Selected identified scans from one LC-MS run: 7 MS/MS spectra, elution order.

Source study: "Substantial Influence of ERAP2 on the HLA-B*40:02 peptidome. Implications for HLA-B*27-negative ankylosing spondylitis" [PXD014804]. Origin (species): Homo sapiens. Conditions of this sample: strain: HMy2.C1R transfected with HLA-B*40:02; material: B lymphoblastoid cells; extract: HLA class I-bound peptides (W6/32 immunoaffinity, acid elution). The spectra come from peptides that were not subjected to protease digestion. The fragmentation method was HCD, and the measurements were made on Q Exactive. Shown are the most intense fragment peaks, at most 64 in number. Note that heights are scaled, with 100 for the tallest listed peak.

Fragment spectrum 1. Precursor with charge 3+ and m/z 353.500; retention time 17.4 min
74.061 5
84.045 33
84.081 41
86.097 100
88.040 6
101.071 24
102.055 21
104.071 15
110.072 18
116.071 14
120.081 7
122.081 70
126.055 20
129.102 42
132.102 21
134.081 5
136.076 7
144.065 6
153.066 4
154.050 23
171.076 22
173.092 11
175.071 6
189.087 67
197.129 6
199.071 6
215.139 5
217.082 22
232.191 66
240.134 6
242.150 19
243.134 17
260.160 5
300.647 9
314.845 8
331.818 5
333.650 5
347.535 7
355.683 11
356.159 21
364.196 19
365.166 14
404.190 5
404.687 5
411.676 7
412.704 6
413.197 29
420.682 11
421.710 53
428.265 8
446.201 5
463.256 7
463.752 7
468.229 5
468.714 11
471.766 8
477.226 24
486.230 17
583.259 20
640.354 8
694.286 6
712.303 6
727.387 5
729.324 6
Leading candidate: SEDSSRHQL (prob. 0.99)
PTMs: none
Explained intensity: 49%
Source protein: Protein Mis18-alpha (MIS18A, Q9NYP9)
Taxon: Homo sapiens
Annotation:
74.061 5 ?
84.045 33 Imm-E-H2O
84.081 41 ?
86.097 100 Imm-L/I
88.040 6 Imm-D
101.071 24 Imm-Q
102.055 21 Imm-E
104.071 15 ?
110.072 18 Imm-H
116.071 14 ?
120.081 7 ?
122.081 70 ?
126.055 20 ?
129.102 42 ?
132.102 21 y1
134.081 5 ?
136.076 7 ?
144.065 6 ?
153.066 4 ?
154.050 23 ?
171.076 22 ?
173.092 11 ?
175.071 6 ?
189.087 67 a2
197.129 6 ?
199.071 6 b2-H2O
215.139 5 ?
217.082 22 b2
232.191 66 ?
240.134 6 ?
242.150 19 y2-H2O
243.134 17 y2-NH3
260.160 5 y2
300.647 9 ?
314.845 8 ?
331.818 5 ?
333.650 5 ?
347.535 7 ?
355.683 11 y6-NH3++
356.159 21 ?
364.196 19 y6++
365.166 14 ?
404.190 5 ?
404.687 5 ?
411.676 7 ?
412.704 6 y7-H2O++
413.197 29 y7-NH3++
420.682 11 ?
421.710 53 y7++
428.265 8 ?
446.201 5 internal-DSSR
463.256 7 ?
463.752 7 ?
468.229 5 internal-SSRH
468.714 11 ?
471.766 8 ?
477.226 24 y8-H2O++
486.230 17 y8++
583.259 20 ?
640.354 8 y5
694.286 6 ?
712.303 6 ?
727.387 5 y6
729.324 6 ?

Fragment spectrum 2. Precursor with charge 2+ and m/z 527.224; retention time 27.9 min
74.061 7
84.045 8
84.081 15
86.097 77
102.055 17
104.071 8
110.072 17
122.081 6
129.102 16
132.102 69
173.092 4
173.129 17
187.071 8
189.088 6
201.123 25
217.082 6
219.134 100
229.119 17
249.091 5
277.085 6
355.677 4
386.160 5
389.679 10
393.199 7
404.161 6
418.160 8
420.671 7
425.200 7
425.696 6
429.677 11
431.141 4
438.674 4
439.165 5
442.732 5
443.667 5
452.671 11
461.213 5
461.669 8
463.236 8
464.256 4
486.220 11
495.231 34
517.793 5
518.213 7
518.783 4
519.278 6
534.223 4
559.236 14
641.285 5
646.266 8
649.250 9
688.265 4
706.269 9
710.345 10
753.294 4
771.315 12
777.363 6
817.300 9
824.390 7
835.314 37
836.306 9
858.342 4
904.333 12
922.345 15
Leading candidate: M(ox)EKEDGESL (prob. 0.99)
PTMs: oxidation on M1
Explained intensity: 61%
Source protein: TRAF-interacting protein with FHA domain-containing protein A (TIFA, Q96CG3)
Taxon: Homo sapiens
Annotation:
74.061 7 ?
84.045 8 Imm-E-H2O
84.081 15 Imm-K-NH3
86.097 77 Imm-L/I
102.055 17 Imm-E
104.071 8 ?
110.072 17 ?
122.081 6 ?
129.102 16 ?
132.102 69 y1
173.092 4 ?
173.129 17 ?
187.071 8 internal-GE
189.088 6 internal-ES-CO
201.123 25 y2-H2O
217.082 6 internal-ES
219.134 100 y2
229.119 17 ?
249.091 5 a2
277.085 6 b2
355.677 4 ?
386.160 5 ?
389.679 10 ?
393.199 7 ?
404.161 6 ?
418.160 8 b7++
420.671 7 ?
425.200 7 ?
425.696 6 ?
429.677 11 ?
431.141 4 internal-EDGE
438.674 4 ?
439.165 5 ?
442.732 5 ?
443.667 5 ?
452.671 11 b8-H2O++
461.213 5 ?
461.669 8 ?
463.236 8 ?
464.256 4 ?
486.220 11 ?
495.231 34 ?
517.793 5 ?
518.213 7 precursor-H2O++
518.783 4 ?
519.278 6 ?
534.223 4 b4
559.236 14 ?
641.285 5 ?
646.266 8 ?
649.250 9 b5
688.265 4 b6-H2O
706.269 9 b6
710.345 10 ?
753.294 4 ?
771.315 12 b7-CH4SO
777.363 6 y7
817.300 9 b7-H2O
824.390 7 ?
835.314 37 b7
836.306 9 ?
858.342 4 b8-CH4SO
904.333 12 b8-H2O
922.345 15 b8

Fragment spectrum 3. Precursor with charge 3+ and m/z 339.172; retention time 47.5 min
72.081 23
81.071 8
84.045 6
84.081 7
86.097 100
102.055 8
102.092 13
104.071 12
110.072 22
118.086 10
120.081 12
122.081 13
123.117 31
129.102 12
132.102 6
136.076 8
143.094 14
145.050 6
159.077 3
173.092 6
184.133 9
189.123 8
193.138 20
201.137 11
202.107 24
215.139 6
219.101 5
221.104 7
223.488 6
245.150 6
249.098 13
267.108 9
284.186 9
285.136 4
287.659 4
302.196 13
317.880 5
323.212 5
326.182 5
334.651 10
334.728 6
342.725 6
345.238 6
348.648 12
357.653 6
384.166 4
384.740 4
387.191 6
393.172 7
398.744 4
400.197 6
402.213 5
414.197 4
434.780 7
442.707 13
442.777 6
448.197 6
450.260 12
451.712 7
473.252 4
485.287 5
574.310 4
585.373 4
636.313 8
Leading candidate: LEHYFHAV (prob. 0.99)
PTMs: none
Explained intensity: 39%
Source protein: Phosphoinositide 3-kinase regulatory subunit 6 (PIK3R6, Q5UE93)
Taxon: Homo sapiens
Annotation:
72.081 23 Imm-V
81.071 8 ?
84.045 6 Imm-E-H2O
84.081 7 ?
86.097 100 Imm-L/I
102.055 8 Imm-E
102.092 13 ?
104.071 12 ?
110.072 22 Imm-H
118.086 10 y1
120.081 12 Imm-F
122.081 13 ?
123.117 31 ?
129.102 12 ?
132.102 6 ?
136.076 8 Imm-Y
143.094 14 ?
145.050 6 ?
159.077 3 ?
173.092 6 ?
184.133 9 ?
189.123 8 y2
193.138 20 ?
201.137 11 ?
202.107 24 ?
215.139 6 a2
219.101 5 ?
221.104 7 ?
223.488 6 ?
245.150 6 ?
249.098 13 ?
267.108 9 ?
284.186 9 ?
285.136 4 ?
287.659 4 ?
302.196 13 ?
317.880 5 ?
323.212 5 ?
326.182 5 y3
334.651 10 ?
334.728 6 ?
342.725 6 ?
345.238 6 ?
348.648 12 ?
357.653 6 ?
384.166 4 ?
384.740 4 ?
387.191 6 y6++
393.172 7 ?
398.744 4 ?
400.197 6 ?
402.213 5 ?
414.197 4 b6++
434.780 7 ?
442.707 13 y7-H2O++
442.777 6 ?
448.197 6 internal-HYF
450.260 12 ?
451.712 7 y7++
473.252 4 y4
485.287 5 ?
574.310 4 ?
585.373 4 ?
636.313 8 y5

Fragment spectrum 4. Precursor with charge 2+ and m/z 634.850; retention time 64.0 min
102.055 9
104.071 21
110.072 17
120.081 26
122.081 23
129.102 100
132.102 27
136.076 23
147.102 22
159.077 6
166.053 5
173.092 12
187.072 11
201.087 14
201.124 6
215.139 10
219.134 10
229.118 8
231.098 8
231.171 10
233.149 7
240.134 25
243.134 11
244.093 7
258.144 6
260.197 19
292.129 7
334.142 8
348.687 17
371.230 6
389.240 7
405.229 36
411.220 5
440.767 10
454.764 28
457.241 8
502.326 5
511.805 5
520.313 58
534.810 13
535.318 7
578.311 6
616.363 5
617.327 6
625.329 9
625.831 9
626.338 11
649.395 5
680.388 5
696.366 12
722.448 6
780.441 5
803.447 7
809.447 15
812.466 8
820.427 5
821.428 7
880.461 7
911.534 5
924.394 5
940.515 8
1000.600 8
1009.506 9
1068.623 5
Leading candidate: AEKQYFIEKL (prob. 0.99)
PTMs: none
Explained intensity: 27%
Source protein: NF-kappa-B-repressing factor (NKRF, O15226)
Taxon: Homo sapiens
Annotation:
102.055 9 Imm-E
104.071 21 ?
110.072 17 ?
120.081 26 Imm-F
122.081 23 ?
129.102 100 ?
132.102 27 y1
136.076 23 Imm-Y
147.102 22 ?
159.077 6 ?
166.053 5 ?
173.092 12 a2
187.072 11 ?
201.087 14 b2
201.124 6 ?
215.139 10 ?
219.134 10 ?
229.118 8 ?
231.098 8 ?
231.171 10 ?
233.149 7 ?
240.134 25 ?
243.134 11 ?
244.093 7 ?
258.144 6 ?
260.197 19 y2
292.129 7 ?
334.142 8 ?
348.687 17 ?
371.230 6 y3-H2O
389.240 7 y3
405.229 36 ?
411.220 5 ?
440.767 10 ?
454.764 28 ?
457.241 8 b4
502.326 5 y4
511.805 5 ?
520.313 58 ?
534.810 13 y8++
535.318 7 ?
578.311 6 ?
616.363 5 ?
617.327 6 ?
625.329 9 ?
625.831 9 ?
626.338 11 precursor-NH3++
649.395 5 y5
680.388 5 ?
696.366 12 ?
722.448 6 ?
780.441 5 ?
803.447 7 ?
809.447 15 ?
812.466 8 y6
820.427 5 ?
821.428 7 ?
880.461 7 b7
911.534 5 ?
924.394 5 ?
940.515 8 y7
1000.600 8 ?
1009.506 9 b8
1068.623 5 y8

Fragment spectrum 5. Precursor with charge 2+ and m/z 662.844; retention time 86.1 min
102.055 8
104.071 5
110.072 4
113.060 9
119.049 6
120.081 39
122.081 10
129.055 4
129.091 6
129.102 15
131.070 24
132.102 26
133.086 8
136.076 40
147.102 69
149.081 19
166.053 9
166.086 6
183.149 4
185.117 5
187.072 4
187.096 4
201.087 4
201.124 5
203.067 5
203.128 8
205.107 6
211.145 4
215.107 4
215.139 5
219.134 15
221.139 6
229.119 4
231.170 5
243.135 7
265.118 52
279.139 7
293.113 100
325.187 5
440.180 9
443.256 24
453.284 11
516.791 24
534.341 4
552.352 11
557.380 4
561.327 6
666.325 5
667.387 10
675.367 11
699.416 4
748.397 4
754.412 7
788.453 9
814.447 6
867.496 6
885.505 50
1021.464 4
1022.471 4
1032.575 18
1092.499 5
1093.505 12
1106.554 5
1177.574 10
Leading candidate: YEFPLNKVDSL (prob. 0.99)
PTMs: none
Explained intensity: 59%
Source protein: tRNA (adenine(58)-N(1))-methyltransferase non-catalytic subunit TRM6 (TRMT6, Q9UJA5)
Taxon: Homo sapiens
Annotation:
102.055 8 Imm-E
104.071 5 ?
110.072 4 ?
113.060 9 ?
119.049 6 ?
120.081 39 Imm-F
122.081 10 ?
129.055 4 ?
129.091 6 ?
129.102 15 ?
131.070 24 ?
132.102 26 y1
133.086 8 ?
136.076 40 Imm-Y
147.102 69 ?
149.081 19 ?
166.053 9 ?
166.086 6 ?
183.149 4 internal-PL-CO
185.117 5 ?
187.072 4 ?
187.096 4 ?
201.087 4 ?
201.124 5 y2-H2O
203.067 5 internal-DS
203.128 8 ?
205.107 6 ?
211.145 4 internal-PL
215.107 4 ?
215.139 5 ?
219.134 15 y2
221.139 6 ?
229.119 4 ?
231.170 5 ?
243.135 7 ?
265.118 52 a2
279.139 7 ?
293.113 100 b2
325.187 5 internal-PLN
440.180 9 b3
443.256 24 y8++
453.284 11 internal-PLNK
516.791 24 y9++
534.341 4 ?
552.352 11 internal-PLNKV
557.380 4 ?
561.327 6 y5
666.325 5 ?
667.387 10 ?
675.367 11 y6
699.416 4 ?
748.397 4 ?
754.412 7 ?
788.453 9 y7
814.447 6 ?
867.496 6 y8-H2O
885.505 50 y8
1021.464 4 ?
1022.471 4 ?
1032.575 18 y9
1092.499 5 ?
1093.505 12 ?
1106.554 5 b9
1177.574 10 ?

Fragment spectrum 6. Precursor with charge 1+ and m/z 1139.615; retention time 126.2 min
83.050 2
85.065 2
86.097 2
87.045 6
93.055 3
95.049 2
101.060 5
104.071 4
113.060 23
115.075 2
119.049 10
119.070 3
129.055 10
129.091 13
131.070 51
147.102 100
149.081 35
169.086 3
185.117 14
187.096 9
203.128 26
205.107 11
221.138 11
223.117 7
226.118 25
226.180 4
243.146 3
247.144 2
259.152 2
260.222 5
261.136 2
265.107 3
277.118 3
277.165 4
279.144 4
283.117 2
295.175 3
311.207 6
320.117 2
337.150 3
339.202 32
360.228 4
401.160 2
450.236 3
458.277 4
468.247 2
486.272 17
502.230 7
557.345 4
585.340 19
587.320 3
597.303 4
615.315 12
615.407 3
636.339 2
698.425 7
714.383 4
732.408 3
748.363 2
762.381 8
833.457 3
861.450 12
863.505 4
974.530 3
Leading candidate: FEPQIFVIF (prob. 0.90)
PTMs: none
Explained intensity: 11%
Source protein: Protein mono-ADP-ribosyltransferase TIPARP (TIPARP, Q7Z3E1)
Taxon: Homo sapiens
Annotation:
83.050 2 ?
85.065 2 ?
86.097 2 Imm-L/I
87.045 6 ?
93.055 3 ?
95.049 2 ?
101.060 5 ?
104.071 4 ?
113.060 23 ?
115.075 2 ?
119.049 10 ?
119.070 3 ?
129.055 10 ?
129.091 13 ?
131.070 51 ?
147.102 100 ?
149.081 35 ?
169.086 3 ?
185.117 14 ?
187.096 9 ?
203.128 26 ?
205.107 11 ?
221.138 11 ?
223.117 7 ?
226.118 25 ?
226.180 4 ?
243.146 3 ?
247.144 2 ?
259.152 2 ?
260.222 5 ?
261.136 2 ?
265.107 3 ?
277.118 3 b2
277.165 4 ?
279.144 4 ?
283.117 2 ?
295.175 3 ?
311.207 6 ?
320.117 2 ?
337.150 3 ?
339.202 32 ?
360.228 4 y3-H2O
401.160 2 ?
450.236 3 ?
458.277 4 ?
468.247 2 ?
486.272 17 ?
502.230 7 b4
557.345 4 ?
585.340 19 ?
587.320 3 a5
597.303 4 b5-H2O
615.315 12 b5
615.407 3 ?
636.339 2 ?
698.425 7 ?
714.383 4 ?
732.408 3 ?
748.363 2 ?
762.381 8 b6
833.457 3 a7
861.450 12 b7
863.505 4 y7
974.530 3 b8

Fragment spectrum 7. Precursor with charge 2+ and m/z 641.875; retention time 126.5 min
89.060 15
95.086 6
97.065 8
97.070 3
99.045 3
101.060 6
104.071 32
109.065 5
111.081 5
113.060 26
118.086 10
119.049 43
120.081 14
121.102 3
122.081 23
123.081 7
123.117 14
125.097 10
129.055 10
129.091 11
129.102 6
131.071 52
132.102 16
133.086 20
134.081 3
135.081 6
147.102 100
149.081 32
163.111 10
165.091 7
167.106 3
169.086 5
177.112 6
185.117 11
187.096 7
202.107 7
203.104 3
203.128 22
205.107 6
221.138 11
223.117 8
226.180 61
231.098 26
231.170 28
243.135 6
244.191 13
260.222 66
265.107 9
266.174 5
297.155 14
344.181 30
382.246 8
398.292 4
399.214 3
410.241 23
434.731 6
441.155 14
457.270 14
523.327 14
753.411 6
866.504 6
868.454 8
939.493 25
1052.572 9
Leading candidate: TELLWPGAALLV (prob. 0.99)
PTMs: none
Explained intensity: 15%
Source protein: Linker for activation of T-cells family member 2 (LAT2, Q9GZY6)
Taxon: Homo sapiens
Annotation:
89.060 15 ?
95.086 6 ?
97.065 8 ?
97.070 3 ?
99.045 3 ?
101.060 6 ?
104.071 32 ?
109.065 5 ?
111.081 5 ?
113.060 26 ?
118.086 10 y1
119.049 43 ?
120.081 14 ?
121.102 3 ?
122.081 23 ?
123.081 7 ?
123.117 14 ?
125.097 10 ?
129.055 10 ?
129.091 11 ?
129.102 6 ?
131.071 52 ?
132.102 16 ?
133.086 20 ?
134.081 3 ?
135.081 6 ?
147.102 100 ?
149.081 32 ?
163.111 10 ?
165.091 7 ?
167.106 3 ?
169.086 5 ?
177.112 6 ?
185.117 11 ?
187.096 7 ?
202.107 7 ?
203.104 3 a2
203.128 22 ?
205.107 6 ?
221.138 11 ?
223.117 8 ?
226.180 61 ?
231.098 26 b2
231.170 28 y2
243.135 6 ?
244.191 13 ?
260.222 66 ?
265.107 9 ?
266.174 5 ?
297.155 14 ?
344.181 30 b3
382.246 8 ?
398.292 4 ?
399.214 3 ?
410.241 23 ?
434.731 6 ?
441.155 14 ?
457.270 14 b4
523.327 14 ?
753.411 6 ?
866.504 6 ?
868.454 8 b8
939.493 25 b9
1052.572 9 b10